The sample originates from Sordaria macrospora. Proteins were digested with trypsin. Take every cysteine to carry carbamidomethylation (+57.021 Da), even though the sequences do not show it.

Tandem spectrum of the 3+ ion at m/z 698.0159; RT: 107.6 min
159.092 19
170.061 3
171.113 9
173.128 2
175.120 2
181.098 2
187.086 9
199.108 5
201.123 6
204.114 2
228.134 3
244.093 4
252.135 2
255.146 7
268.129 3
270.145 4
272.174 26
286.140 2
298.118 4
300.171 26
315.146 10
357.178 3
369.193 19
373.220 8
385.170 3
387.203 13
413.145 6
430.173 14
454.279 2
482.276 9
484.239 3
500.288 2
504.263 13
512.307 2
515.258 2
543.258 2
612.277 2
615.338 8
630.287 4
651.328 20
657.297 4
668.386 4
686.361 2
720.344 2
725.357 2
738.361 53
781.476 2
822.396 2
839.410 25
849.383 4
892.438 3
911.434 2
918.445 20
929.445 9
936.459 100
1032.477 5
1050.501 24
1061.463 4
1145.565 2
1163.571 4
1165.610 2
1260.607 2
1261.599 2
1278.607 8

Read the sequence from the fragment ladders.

The precursor's neutral mass is 2091.026 Da, given m/z 698.0159 and charge 3+.

Here is the y series, read from the C-terminus and starting from water plus a proton (19.018):
y1 175.120: +156.102 = R
y2 272.174: +97.054 = P
y3 373.220: +101.046 = T
y4 504.263: +131.043 = M
y5 651.328: +147.065 = F
y6 738.361: +87.033 = S
y7 839.410: +101.049 = T
y8 936.459: +97.049 = P
y9 1050.501: +114.042 = N
y10 1163.571: +113.070 = L/I
y11 1278.607: +115.036 = D
Delta mass, final y ion to intact peptide (MH+): 813.43 = a gap (residues unknown)

b series, reading in from the N-terminus, initial value a proton (1.007):
b2 300.171: +299.164 = maybe L/I + W; order not shown
b3 387.203: +87.032 = S
b4 500.288: +113.085 = L/I
b5 686.361: +186.073 = W
b7 929.445: +243.084 = maybe D + Q, or E + N, or G + W; order not shown

Given the precursor mass, the b ion at 686.361 and the y ion at 1278.607 break bonds that are 128.07 apart: Q

That gives {299.164}SLWQDLNPTSFMTPR; these steps do not settle the rest. I and L are not distinguished.

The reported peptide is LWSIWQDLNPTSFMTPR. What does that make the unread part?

299.164 Da is LW, whose residues add up to 299.163.
Total: 2091.025 Da calculated, 2091.026 Da from the precursor.

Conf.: 99%
Peak annotations: 159.09 -> imm. W, 171.11 -> int(PT-CO), 173.13 -> int(SI-CO), 175.12 -> y1, 181.10 -> int(PT-H2O), 199.11 -> int(PT), 201.12 -> int(SI), 228.13 -> int(LN), 244.09 -> int(QD), 255.15 -> y2-NH3, 268.13 -> int(PTS-H2O), 272.17 -> y2, 286.14 -> int(PTS), 300.17 -> b2, 315.15 -> int(WQ), 357.18 -> int(QDL), 369.19 -> b3-H2O, 373.22 -> y3, 387.20 -> b3, 430.17 -> int(WQD), 482.28 -> b4-H2O, 500.29 -> b4, 504.26 -> y4, 515.26 -> int(SIWQ), 543.26 -> int(IWQD), 651.33 -> y5, 686.36 -> b5, 720.34 -> y6-H2O, 738.36 -> y6, 839.41 -> y7, 911.43 -> b7-H2O, 918.45 -> y8-H2O, 929.45 -> b7, 936.46 -> y8, 1032.48 -> y9-H2O, 1050.50 -> y9, 1145.57 -> y10-H2O, 1163.57 -> y10, 1260.61 -> y11-H2O, 1261.60 -> y11-NH3, 1278.61 -> y11